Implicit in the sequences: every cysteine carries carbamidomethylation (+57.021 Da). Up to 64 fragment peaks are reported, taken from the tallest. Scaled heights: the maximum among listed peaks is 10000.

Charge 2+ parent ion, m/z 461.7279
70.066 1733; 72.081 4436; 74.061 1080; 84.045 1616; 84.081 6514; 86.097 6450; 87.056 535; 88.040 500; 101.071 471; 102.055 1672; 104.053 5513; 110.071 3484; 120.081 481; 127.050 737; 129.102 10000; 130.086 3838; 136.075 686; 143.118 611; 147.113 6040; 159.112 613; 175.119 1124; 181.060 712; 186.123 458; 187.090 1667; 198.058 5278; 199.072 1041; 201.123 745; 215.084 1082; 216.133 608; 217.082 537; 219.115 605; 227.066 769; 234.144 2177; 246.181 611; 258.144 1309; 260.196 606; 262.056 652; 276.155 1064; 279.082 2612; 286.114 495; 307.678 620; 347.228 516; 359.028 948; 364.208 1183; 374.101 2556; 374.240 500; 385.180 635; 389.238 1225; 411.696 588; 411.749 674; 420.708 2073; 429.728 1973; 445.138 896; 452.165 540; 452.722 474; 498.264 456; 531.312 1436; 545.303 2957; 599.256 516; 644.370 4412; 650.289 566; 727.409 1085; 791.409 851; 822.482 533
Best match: MM[Oxidation]VGNNLK, good, 90%; or M[Oxidation]MVGNNLK, speculative, 5%
Positional isomers that this scan does not fully resolve.
Mods: oxidation on M2
Monoisotopic mass: 921.4412 Da
Cleavages seen: 6 of 7
Measured neutral mass: 921.441 Da
Explained peaks (first sequence): 72.081 imm. V | 84.081 imm. K-NH3 | 86.097 imm. L/I | 87.056 imm. N | 104.053 imm. M | 129.102 y1-H2O+ | 130.086 y1-NH3+ | 147.113 y1+ | 215.084 b2-CH4SO+ | 260.196 y2+ | 279.082 b2+ | 286.114 int. GNN | 374.240 y3+ | 385.180 int. VGNN | 429.728 p-CH4SO++ | 452.722 p-H2O++ | 545.303 y5+ | 599.256 b6-CH4SO+ | 644.370 y6+ | 727.409 y7-CH4SO+ | 791.409 y7+

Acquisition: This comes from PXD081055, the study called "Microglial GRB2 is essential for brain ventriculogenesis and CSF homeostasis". Source organism: Mus musculus. The sample: material: whole brain; genotype: wild type (Grb2 fl/fl control). The protein sample was treated with trypsin for digestion. Instrument: Q Exactive Plus; fragmentation: HCD.